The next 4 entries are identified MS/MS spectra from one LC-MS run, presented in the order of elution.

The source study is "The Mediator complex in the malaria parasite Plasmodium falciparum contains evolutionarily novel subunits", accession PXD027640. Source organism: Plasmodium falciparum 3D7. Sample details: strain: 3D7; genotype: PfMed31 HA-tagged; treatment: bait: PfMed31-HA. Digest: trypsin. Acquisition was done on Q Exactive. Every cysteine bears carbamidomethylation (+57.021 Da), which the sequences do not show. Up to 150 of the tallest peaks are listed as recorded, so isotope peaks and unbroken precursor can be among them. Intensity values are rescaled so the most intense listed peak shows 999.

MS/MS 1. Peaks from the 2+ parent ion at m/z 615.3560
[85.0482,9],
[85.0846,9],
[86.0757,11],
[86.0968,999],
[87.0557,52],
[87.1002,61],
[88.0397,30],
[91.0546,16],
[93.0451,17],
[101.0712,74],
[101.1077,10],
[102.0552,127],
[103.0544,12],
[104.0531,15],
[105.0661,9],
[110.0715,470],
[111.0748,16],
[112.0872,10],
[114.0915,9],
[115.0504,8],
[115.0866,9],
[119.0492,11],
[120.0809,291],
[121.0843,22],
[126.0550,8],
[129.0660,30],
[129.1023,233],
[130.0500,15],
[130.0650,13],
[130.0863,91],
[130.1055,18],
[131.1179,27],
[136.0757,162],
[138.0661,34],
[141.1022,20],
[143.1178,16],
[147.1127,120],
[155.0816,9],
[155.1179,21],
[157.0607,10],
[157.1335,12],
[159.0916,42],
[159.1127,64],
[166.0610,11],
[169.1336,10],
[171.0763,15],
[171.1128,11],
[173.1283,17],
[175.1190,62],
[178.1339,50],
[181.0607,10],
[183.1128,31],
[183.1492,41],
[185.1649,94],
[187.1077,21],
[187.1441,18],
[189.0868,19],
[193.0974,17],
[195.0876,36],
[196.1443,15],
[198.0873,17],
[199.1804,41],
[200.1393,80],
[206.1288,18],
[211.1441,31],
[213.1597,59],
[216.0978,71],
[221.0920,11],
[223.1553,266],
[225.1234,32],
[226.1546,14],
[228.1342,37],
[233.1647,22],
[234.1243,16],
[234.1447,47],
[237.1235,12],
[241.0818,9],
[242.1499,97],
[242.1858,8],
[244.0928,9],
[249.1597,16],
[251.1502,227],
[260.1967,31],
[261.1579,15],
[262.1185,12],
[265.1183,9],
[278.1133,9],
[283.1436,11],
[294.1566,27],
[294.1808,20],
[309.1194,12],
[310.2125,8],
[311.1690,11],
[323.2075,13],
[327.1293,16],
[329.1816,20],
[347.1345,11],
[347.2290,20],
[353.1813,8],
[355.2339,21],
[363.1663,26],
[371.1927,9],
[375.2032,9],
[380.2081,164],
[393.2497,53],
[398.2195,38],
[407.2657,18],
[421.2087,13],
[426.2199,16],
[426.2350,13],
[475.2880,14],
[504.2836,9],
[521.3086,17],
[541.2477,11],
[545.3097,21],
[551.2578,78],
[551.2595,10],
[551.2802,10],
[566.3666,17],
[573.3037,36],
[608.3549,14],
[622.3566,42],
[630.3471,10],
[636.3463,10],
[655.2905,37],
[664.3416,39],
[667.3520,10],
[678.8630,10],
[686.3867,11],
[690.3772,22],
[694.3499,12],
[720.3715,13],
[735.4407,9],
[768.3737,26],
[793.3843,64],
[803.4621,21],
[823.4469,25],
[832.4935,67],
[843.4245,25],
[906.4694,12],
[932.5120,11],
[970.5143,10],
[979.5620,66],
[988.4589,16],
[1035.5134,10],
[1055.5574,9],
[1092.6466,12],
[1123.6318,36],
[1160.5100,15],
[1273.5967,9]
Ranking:
#1 HLFPITNFLK | 99%
Calculated mass: 1228.6968 Da | From protein: RNA methyltransferase, putative (PF3D7_1432500, Q8ILD7) | Measured neutral mass: 1228.697 Da
Identified fragments: 147.1127 -> y1 | 260.1967 -> y2 | 407.2657 -> y3 | 521.3086 -> y4 | 622.3566 -> y5 | 735.4407 -> y6 | 832.4935 -> y7 | 979.5620 -> y8 | 1092.6466 -> y9 | 251.1502 -> b2 | 398.2195 -> b3 | 608.3549 -> b5 | 823.4469 -> b7 | 970.5143 -> b8 | 129.1023 -> y1-H2O | 130.0863 -> y1-NH3 | 242.1858 -> y2-H2O | 504.2836 -> y4-NH3 | 380.2081 -> b3-H2O | 223.1553 -> a2 | 183.1492 -> internal-PI-CO | 198.0873 -> internal-TN-H2O | 211.1441 -> internal-PI | 216.0978 -> internal-TN | 233.1647 -> internal-LF-CO | 234.1243 -> internal-NF-CO | 261.1579 -> internal-LF | 262.1185 -> internal-NF | 311.1690 -> internal-ITN-H2O | 329.1816 -> internal-ITN | 363.1663 -> internal-TNF | 375.2032 -> internal-NFL | 426.2350 -> internal-PITN | 573.3037 -> internal-PITNF | 686.3867 -> internal-PITNFL | 86.0968 -> immonium L/I | 87.0557 -> immonium N | 101.1077 -> immonium K | 110.0715 -> immonium H | 120.0809 -> immonium F | 87.1002 -> immonium L/I iso1 | 111.0748 -> immonium H iso1 | 121.0843 -> immonium F iso1

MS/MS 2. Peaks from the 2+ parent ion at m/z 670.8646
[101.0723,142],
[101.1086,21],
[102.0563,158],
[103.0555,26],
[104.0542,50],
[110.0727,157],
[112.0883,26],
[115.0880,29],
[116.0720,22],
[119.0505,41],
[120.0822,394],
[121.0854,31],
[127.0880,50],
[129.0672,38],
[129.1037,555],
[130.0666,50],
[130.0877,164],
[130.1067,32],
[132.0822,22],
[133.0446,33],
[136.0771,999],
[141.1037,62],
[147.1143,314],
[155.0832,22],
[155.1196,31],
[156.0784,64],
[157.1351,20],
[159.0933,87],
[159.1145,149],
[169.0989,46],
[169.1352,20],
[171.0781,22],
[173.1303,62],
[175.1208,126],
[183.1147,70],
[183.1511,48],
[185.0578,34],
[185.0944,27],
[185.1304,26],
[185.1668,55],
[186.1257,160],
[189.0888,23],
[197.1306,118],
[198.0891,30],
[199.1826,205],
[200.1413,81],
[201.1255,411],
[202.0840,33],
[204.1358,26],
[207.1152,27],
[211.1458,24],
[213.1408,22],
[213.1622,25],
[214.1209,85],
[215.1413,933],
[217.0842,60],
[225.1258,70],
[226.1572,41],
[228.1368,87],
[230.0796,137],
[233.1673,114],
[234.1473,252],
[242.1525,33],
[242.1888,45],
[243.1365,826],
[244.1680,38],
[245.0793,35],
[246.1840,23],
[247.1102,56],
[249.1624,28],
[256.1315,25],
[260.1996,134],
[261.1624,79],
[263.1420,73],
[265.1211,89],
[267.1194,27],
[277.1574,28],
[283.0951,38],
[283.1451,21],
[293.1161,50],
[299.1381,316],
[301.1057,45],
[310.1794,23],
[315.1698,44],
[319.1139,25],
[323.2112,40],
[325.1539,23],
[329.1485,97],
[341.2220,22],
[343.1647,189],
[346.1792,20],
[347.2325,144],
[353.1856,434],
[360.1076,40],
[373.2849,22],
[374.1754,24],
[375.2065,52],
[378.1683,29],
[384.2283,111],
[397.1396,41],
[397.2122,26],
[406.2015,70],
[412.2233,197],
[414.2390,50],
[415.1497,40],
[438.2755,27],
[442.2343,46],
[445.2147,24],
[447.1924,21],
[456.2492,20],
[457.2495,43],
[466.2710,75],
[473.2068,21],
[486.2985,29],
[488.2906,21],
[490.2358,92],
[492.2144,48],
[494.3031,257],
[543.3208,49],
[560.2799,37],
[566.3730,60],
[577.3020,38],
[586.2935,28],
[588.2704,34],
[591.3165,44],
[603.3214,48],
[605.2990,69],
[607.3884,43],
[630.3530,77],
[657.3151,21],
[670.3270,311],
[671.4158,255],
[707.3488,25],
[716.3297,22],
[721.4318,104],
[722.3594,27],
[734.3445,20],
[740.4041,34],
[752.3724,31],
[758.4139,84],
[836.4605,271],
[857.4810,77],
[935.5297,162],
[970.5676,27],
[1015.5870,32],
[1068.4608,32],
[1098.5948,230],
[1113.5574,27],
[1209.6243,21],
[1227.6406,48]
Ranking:
#1 IEYVDNIFLSK | 90%
Calculated mass: 1339.7024 Da | From protein: Mediator of RNA polymerase II transcription subunit 6 (MED6, Q8IKE0) | Measured neutral mass: 1339.715 Da
Identified fragments: 147.1143 -> y1 | 234.1473 -> y2 | 347.2325 -> y3 | 494.3031 -> y4 | 607.3884 -> y5 | 721.4318 -> y6 | 836.4605 -> y7 | 935.5297 -> y8 | 1098.5948 -> y9 | 1227.6406 -> y10 | 243.1365 -> b2 | 406.2015 -> b3 | 734.3445 -> b6 | 129.1037 -> y1-H2O | 130.0877 -> y1-NH3 | 1209.6243 -> y10-H2O | 225.1258 -> b2-H2O | 716.3297 -> b6-H2O | 215.1413 -> a2 | 173.1303 -> internal-LS-CO | 183.1147 -> internal-LS-H2O | 200.1413 -> internal-NI-CO | 201.1255 -> internal-LS | 202.0840 -> internal-DN-CO | 228.1368 -> internal-NI | 230.0796 -> internal-DN | 233.1673 -> internal-IF-CO | 261.1624 -> internal-IF | 263.1420 -> internal-YV | 265.1211 -> internal-EY-CO | 293.1161 -> internal-EY | 329.1485 -> internal-VDN | 343.1647 -> internal-DNI | 375.2065 -> internal-NIF | 378.1683 -> internal-YVD | 442.2343 -> internal-VDNI | 488.2906 -> internal-NIFL | 490.2358 -> internal-DNIF | 492.2144 -> internal-YVDN | 101.1086 -> immonium K | 102.0563 -> immonium E | 120.0822 -> immonium F | 136.0771 -> immonium Y | 121.0854 -> immonium F iso1 | 130.1067 -> y1-H2O iso1

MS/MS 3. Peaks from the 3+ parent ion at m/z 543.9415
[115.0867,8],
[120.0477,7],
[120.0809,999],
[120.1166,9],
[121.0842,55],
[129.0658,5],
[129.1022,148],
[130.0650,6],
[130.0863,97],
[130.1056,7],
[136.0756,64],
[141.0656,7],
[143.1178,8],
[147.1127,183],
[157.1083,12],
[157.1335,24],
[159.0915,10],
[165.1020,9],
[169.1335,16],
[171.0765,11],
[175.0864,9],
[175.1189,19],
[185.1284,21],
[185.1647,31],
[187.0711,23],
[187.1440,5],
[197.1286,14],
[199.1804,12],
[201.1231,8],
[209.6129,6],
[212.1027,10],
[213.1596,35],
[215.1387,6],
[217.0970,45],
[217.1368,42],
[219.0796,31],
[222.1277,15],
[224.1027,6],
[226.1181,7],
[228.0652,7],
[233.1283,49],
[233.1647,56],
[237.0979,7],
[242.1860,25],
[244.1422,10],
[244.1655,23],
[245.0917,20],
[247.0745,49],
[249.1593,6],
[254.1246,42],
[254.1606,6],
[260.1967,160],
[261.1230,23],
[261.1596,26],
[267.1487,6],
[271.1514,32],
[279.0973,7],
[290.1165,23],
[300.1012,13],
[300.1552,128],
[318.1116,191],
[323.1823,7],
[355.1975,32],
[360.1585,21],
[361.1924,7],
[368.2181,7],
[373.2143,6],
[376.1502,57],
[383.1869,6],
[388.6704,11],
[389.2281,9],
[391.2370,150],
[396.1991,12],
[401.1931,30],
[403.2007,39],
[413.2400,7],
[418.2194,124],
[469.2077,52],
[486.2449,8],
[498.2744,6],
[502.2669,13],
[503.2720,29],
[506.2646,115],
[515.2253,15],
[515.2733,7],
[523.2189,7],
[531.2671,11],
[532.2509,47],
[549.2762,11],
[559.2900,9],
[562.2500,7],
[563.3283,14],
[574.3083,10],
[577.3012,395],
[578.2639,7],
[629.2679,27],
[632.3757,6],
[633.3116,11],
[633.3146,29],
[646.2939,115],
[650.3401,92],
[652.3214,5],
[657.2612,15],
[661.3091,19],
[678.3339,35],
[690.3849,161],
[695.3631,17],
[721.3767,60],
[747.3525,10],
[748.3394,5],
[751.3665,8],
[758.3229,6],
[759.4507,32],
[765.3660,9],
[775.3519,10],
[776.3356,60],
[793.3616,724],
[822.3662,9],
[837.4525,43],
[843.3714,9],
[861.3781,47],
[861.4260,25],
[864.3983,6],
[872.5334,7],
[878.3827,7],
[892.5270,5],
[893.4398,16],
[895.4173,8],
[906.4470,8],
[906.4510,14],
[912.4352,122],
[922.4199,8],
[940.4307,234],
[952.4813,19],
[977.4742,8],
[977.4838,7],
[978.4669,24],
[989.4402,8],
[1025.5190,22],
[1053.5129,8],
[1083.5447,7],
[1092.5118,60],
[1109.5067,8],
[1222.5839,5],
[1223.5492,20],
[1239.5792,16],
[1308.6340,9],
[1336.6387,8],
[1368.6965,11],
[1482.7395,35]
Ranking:
#1 FNRPYDFLADMLK | 99%
Calculated mass: 1628.8021 Da | From protein: rRNA-processing protein EBP2, putative (PF3D7_1028300, Q8IJC1) | Measured neutral mass: 1628.803 Da
Identified fragments: 147.1127 -> y1 | 260.1967 -> y2 | 391.2370 -> y3 | 506.2646 -> y4 | 577.3012 -> y5 | 690.3849 -> y6 | 837.4525 -> y7 | 952.4813 -> y8 | 1368.6965 -> y11 | 1482.7395 -> y12 | 418.2194 -> b3 | 209.6129 -> b3++ | 515.2733 -> b4 | 678.3339 -> b5 | 793.3616 -> b6 | 940.4307 -> b7 | 1053.5129 -> b8 | 1239.5792 -> b10 | 129.1022 -> y1-H2O | 130.0863 -> y1-NH3 | 242.1860 -> y2-H2O | 559.2900 -> y5-H2O | 245.0917 -> b2-NH3 | 401.1931 -> b3-NH3 | 661.3091 -> b5-NH3 | 775.3519 -> b6-H2O | 776.3356 -> b6-NH3 | 388.6704 -> b6-NH3++ | 922.4199 -> b7-H2O | 650.3401 -> a5 | 765.3660 -> a6 | 912.4352 -> a7 | 1025.5190 -> a8 | 157.1335 -> internal-LA-CO | 185.1284 -> internal-LA | 187.0711 -> internal-AD | 219.0796 -> internal-DM-CO | 233.1283 -> internal-PY-CO | 233.1647 -> internal-FL-CO | 247.0745 -> internal-DM | 254.1606 -> internal-RP | 261.1230 -> internal-PY | 261.1596 -> internal-FL | 271.1514 -> internal-NR | 279.0973 -> internal-YD | 300.1552 -> internal-LAD | 318.1116 -> internal-ADM | 360.1585 -> internal-DML | 376.1502 -> internal-PYD | 523.2189 -> internal-PYDF | 531.2671 -> internal-NRPY | 532.2509 -> internal-RPYD | 120.0809 -> immonium F | 136.0756 -> immonium Y | 121.0842 -> immonium F iso1 | 130.1056 -> y1-H2O iso1

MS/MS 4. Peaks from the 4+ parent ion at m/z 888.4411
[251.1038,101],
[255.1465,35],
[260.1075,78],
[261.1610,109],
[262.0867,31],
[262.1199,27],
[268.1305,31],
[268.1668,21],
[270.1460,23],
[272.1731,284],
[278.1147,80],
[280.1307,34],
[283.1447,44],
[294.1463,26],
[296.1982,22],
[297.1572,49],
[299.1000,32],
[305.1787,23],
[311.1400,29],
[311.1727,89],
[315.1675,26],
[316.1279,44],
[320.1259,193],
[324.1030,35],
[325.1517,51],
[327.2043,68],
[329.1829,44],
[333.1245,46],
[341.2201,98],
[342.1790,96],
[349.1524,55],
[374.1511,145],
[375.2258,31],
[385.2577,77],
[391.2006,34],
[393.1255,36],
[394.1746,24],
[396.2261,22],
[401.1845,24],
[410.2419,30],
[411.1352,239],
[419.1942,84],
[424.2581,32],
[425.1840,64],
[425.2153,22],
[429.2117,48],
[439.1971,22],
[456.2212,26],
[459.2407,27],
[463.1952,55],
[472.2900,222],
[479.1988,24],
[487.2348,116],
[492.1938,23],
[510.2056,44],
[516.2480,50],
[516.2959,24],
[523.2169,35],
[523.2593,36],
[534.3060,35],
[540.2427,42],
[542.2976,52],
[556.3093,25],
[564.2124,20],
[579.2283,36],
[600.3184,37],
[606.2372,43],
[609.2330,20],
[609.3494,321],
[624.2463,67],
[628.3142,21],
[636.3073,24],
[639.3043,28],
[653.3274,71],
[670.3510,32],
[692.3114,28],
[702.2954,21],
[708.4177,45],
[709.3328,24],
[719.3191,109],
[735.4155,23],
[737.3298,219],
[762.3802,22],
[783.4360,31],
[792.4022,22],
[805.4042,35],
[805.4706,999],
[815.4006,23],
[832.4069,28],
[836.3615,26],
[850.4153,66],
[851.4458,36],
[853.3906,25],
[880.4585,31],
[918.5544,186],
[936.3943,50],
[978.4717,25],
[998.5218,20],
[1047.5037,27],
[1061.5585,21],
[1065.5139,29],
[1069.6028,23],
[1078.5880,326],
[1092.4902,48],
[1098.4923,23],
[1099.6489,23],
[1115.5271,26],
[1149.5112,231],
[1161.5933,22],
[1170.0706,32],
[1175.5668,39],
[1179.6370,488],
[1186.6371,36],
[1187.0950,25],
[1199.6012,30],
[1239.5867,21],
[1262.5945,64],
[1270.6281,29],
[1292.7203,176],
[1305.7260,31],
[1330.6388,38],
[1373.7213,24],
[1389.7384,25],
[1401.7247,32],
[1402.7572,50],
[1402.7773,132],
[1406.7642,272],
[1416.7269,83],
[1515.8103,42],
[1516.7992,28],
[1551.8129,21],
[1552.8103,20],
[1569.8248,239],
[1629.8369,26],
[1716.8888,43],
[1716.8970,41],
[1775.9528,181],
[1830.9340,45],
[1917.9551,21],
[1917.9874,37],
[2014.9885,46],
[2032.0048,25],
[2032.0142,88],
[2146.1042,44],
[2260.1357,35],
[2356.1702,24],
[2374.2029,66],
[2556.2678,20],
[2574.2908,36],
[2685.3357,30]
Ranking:
#1 SYCVNLIQSINNLNSNFYNLTCLPVHSIPR | 99%
Calculated mass: 3549.7497 Da | From protein: Mediator of RNA polymerase II transcription subunit 8, putative (PF3D7_0411100, Q9U0H7) | Measured neutral mass: 3549.735 Da
Identified fragments: 272.1731 -> y2 | 385.2577 -> y3 | 472.2900 -> y4 | 609.3494 -> y5 | 305.1787 -> y5++ | 708.4177 -> y6 | 805.4706 -> y7 | 918.5544 -> y8 | 1078.5880 -> y9 | 1179.6370 -> y10 | 1292.7203 -> y11 | 1406.7642 -> y12 | 1569.8248 -> y13 | 1716.8888 -> y14 | 1830.9340 -> y15 | 1917.9874 -> y16 | 2032.0142 -> y17 | 1187.0950 -> y20++ | 251.1038 -> b2 | 411.1352 -> b3 | 510.2056 -> b4 | 624.2463 -> b5 | 737.3298 -> b6 | 850.4153 -> b7 | 978.4717 -> b8 | 1065.5139 -> b9 | 255.1465 -> y2-NH3 | 1061.5585 -> y9-NH3 | 1389.7384 -> y12-NH3 | 1551.8129 -> y13-H2O | 2014.9885 -> y17-NH3 | 2356.1702 -> y20-NH3 | 2556.2678 -> y22-NH3 | 393.1255 -> b3-H2O | 492.1938 -> b4-H2O | 606.2372 -> b5-H2O | 719.3191 -> b6-H2O | 832.4069 -> b7-H2O | 1047.5037 -> b9-H2O | 709.3328 -> a6 | 260.1075 -> internal-CV | 262.0867 -> internal-TC | 262.1199 -> internal-NF | 278.1147 -> internal-YN | 283.1447 -> internal-FY-CO | 297.1572 -> internal-SIN-H2O | 311.1400 -> internal-FY | 311.1727 -> internal-IQS-H2O | 315.1675 -> internal-SIN | 316.1279 -> internal-NSN | 324.1030 -> internal-YC | 327.2043 -> internal-VNL | 329.1829 -> internal-IQS | 341.2201 -> internal-NLI | 342.1790 -> internal-INN | 349.1524 -> internal-SNF | 374.1511 -> internal-CVN | 391.2006 -> internal-YNL | 425.1840 -> internal-NFY | 429.2117 -> internal-SINN | 456.2212 -> internal-NNLN | 463.1952 -> internal-NSNF | 487.2348 -> internal-CVNL | 534.3060 -> internal-PVHSI | 1552.8103 -> y13-H2O iso1